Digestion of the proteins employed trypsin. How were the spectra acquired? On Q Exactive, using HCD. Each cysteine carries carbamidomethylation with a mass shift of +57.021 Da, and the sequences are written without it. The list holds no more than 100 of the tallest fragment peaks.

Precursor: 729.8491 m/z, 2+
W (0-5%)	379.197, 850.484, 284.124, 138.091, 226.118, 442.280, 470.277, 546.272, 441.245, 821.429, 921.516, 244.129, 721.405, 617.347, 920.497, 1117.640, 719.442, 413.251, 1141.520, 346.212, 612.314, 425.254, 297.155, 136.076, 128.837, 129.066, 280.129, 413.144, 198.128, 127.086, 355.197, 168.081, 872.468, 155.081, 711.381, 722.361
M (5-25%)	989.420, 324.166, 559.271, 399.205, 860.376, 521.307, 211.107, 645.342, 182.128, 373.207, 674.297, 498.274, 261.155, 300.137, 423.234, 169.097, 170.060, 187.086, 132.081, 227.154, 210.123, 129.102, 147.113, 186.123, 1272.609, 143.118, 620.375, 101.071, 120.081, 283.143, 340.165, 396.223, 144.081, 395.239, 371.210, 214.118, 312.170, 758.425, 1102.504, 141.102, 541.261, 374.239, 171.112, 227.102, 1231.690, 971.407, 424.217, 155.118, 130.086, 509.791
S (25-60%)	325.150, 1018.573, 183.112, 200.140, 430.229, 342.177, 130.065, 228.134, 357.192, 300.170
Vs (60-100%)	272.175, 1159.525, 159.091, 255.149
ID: unknown
Observed mass: 1457.684 Da